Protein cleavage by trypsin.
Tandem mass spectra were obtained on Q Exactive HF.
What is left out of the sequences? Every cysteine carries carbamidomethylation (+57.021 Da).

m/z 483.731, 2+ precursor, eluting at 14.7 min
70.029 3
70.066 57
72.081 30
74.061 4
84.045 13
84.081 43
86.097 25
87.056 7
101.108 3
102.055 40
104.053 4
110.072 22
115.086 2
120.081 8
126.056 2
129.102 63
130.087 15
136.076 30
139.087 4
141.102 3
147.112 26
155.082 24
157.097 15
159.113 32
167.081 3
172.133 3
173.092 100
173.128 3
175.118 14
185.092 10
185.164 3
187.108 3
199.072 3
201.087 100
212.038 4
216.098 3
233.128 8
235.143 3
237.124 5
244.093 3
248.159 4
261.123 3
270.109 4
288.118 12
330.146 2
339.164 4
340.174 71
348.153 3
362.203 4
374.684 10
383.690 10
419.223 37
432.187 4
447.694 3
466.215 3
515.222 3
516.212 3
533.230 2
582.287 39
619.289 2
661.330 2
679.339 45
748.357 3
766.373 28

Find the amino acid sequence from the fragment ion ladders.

The precursor at m/z 483.731 with charge 2+ has a neutral mass of 965.447 Da.

The y series goes from the C-terminus, and its starting value is water plus a proton (19.018):
y1 147.112: +128.094 = K
y2 248.159: +101.047 = T
y3 362.203: +114.044 = N
y4 419.223: +57.020 = G
y5 582.287: +163.064 = Y
y6 679.339: +97.052 = P
y7 766.373: +87.034 = S
The gap from the last y ion to the whole peptide (MH+) is 200.08, which corresponds to a gap, perhaps A + E

Start at 1.007 (a proton) and follow the b series from the N-terminus:
b2 201.087: +200.080 = a gap, perhaps A + E
b3 288.118: +87.031 = S

From these steps alone: (200.080 Da)SPYGNTK.

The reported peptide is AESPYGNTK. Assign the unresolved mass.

AE accounts for the 200.080 gap (calc. 200.080).
Peptide mass: 965.445 Da (calculated).

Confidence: high
Ions assigned:
ion	m/z
y1	147.112
y2	248.159
y3	362.203
y4	419.223
y5	582.287
y6	679.339
y6^2+	340.174
y7	766.373
y7^2+	383.690
b2	201.087
b3	288.118
y1-H2O	129.102
y1-NH3	130.087
y6-H2O	661.330
y7-H2O	748.357
y7-H2O^2+	374.684
b3-H2O	270.109
a2	173.092
internal SP-CO	157.097
internal SP-H2O	167.081
internal SP	185.092
internal NT	216.098
internal PY-CO	233.128
internal PY	261.123
internal SPY-H2O	330.146
internal SPY	348.153
internal PYGN	432.187
internal PYGNT	533.230
imm. P	70.066
imm. T	74.061
imm. E-H2O	84.045
imm. K-NH3	84.081
imm. N	87.056
imm. K	101.108
imm. E	102.055
imm. Y	136.076